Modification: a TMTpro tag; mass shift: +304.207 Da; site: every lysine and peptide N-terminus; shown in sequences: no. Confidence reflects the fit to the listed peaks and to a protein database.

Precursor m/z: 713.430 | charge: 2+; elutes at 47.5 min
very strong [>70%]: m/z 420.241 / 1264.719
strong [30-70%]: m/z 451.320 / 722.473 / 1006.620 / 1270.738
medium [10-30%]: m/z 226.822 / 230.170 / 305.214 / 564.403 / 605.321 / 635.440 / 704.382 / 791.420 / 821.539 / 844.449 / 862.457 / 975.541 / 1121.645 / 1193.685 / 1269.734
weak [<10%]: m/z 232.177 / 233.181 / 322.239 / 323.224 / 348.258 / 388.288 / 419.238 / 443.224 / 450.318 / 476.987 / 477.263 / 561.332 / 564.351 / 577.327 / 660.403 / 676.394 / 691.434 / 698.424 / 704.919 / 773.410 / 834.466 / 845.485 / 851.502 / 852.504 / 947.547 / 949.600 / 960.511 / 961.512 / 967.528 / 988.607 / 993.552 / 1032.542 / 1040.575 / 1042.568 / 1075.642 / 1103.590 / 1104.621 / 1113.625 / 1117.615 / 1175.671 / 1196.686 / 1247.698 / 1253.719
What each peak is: 451.320 [y(1)+], 564.403 [y(2)+], 635.440 [y(3)+], 722.473 [y(4)+], 821.539 [y(5)+], 949.600 [y(6)+], 1006.620 [y(7)+], 420.241 [b(1)+], 477.263 [b(2)+], 605.321 [b(3)+], 791.420 [b(5)+], 862.457 [b(6)+], 975.541 [b(7)+], 988.607 [y(7)-H2O+], 773.410 [b(5)-H2O+], 844.449 [b(6)-H2O+], 577.327 [a(3)+], 834.466 [a(6)+], 947.547 [a(7)+], 704.919 [precursor-NH3++], 305.214 [tag ion]
Best match: N(+0.98)GQVSAIK
ID confidence: high, 99%
Molecular formula: C50[13C]14H110N12[15N]4O19
Calculated monoisotopic mass: 1424.8484 Da
Matched intensity: 59%
Backbone bonds with an ion: 7 of 7
Protein match: Dihydrolipoamide acetyltransferase component of pyruvate dehydrogenase complex (pdhC, Q6MPR6)
Protein positions: 496-503
Measured neutral mass: 1424.845 Da
Order not shown by the fragments: none

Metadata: Digestion of the proteins employed trypsin. Which instrument? Orbitrap Fusion Lumos.